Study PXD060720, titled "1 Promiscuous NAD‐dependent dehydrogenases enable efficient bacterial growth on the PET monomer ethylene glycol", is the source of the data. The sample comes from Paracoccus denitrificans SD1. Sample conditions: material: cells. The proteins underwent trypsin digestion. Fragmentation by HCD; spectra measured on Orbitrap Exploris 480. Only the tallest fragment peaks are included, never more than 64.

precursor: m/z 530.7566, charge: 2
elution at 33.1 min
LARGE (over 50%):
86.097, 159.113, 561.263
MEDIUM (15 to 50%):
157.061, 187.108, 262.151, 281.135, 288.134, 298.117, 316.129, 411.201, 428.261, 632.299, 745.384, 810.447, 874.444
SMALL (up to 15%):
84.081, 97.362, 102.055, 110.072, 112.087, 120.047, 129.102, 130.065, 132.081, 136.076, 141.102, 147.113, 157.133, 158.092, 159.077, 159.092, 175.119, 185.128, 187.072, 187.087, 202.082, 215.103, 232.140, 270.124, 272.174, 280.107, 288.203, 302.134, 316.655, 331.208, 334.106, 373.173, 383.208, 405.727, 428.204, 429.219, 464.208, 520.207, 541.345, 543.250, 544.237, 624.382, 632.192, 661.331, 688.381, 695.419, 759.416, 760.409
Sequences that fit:
#1 EWLAPSDSR, 0.99
Precursor mass error: +0.1 ppm | Explained intensity: 57% | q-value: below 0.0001 | Protein match: Catalase-peroxidase (katG, A1B4Z0) | Order taken from the database: E1-W2, S6-D7
Peak assignments:
* 86.097 = imm. L/I
* 102.055 = a(1)
* 112.087 = imm. R-17
* 157.133 = internal LA-28
* 158.092 = y(1)-17
* 159.092 = imm. W
* 175.119 = y(1)
* 185.128 = internal LA
* 262.151 = y(2)
* 281.135 = y(5)^2
* 288.134 = a(2)
* 298.117 = b(2)-18
* 316.129 = b(2)
* 316.655 = y(6)^2
* 411.201 = b(3)-18
* 464.208 = y(4)
* 543.250 = y(5)-18
* 544.237 = y(5)-17
* 561.263 = y(5)
* 632.299 = y(6)
* 745.384 = y(7)
Another precursor seems to contribute: SVDAM(+15.99)IPVGR, charge 2, m/z 530.78; its peaks: b(2) 187.108, y(2) 232.140, b(3) 302.134, y(3) 331.208, b(4) 373.173, y(4) 428.261, b(5) 520.207, y(5) 541.345, y(6) 688.381, y(7) 759.416, y(8) 874.444